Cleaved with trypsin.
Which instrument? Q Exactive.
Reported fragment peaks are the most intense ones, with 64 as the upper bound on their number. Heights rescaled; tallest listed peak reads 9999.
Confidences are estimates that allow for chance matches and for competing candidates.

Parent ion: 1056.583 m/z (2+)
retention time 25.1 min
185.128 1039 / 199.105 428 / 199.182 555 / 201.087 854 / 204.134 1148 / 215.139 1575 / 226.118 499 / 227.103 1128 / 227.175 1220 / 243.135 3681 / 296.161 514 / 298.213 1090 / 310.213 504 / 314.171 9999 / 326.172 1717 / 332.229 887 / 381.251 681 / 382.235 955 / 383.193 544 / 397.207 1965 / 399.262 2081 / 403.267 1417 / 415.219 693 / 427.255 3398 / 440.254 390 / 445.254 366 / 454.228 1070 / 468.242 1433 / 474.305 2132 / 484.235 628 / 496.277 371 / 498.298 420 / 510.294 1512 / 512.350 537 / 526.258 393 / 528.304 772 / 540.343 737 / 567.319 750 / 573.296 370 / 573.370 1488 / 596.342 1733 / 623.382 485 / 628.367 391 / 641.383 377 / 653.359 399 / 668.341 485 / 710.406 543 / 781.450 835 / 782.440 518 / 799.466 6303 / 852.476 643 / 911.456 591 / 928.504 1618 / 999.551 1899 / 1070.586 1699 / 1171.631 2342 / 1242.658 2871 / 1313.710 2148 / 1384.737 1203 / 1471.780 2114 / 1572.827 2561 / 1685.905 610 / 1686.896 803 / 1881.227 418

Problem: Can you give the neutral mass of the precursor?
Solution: The expression (m/z − 1.00728) × 2 evaluates to 2111.151 Da.

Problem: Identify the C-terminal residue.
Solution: Lysine (K)

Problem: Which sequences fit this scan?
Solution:
- LEALLTSAAATAAEPEVAAKGK (99%)

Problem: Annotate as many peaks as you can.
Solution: {"204.134": "y2", "332.229": "y3", "403.267": "y4", "474.305": "y5", "573.370": "y6", "928.504": "y9", "999.551": "y10", "1070.586": "y11", "1171.631": "y12", "1242.658": "y13", "1384.737": "y15", "1471.780": "y16", "1572.827": "y17", "1685.905": "y18", "243.135": "b2", "314.171": "b3", "427.255": "b4", "540.343": "b5", "641.383": "b6", "799.466": "b8", "1313.710": "b14", "782.440": "y8-NH3", "296.161": "b3-H2O", "623.382": "b6-H2O", "710.406": "b7-H2O", "781.450": "b8-H2O", "852.476": "b9-H2O", "215.139": "a2", "399.262": "a4", "185.128": "internal AL", "199.182": "internal LL-CO", "201.087": "internal EA", "227.103": "internal EP", "227.175": "internal LL", "298.213": "internal ALL", "326.172": "internal PEV", "397.207": "internal PEVA", "468.242": "internal PEVAA", "596.342": "internal PEVAAK", "1686.896": "y18 M+1"}

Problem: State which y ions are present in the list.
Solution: y2, y3, y4, y5, y6, y9, y10, y11, y12, y13, y15, y16, y17 and y18.

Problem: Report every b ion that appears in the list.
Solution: b2, b3, b4, b5, b6, b8 and b14.

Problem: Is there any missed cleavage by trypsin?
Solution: 1 found, after K20.

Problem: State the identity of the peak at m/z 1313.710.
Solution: The ion b14 gives the peak at m/z 1313.710; it corresponds to the first 14 residues (LEALLTSAAATAAE), charge 1+.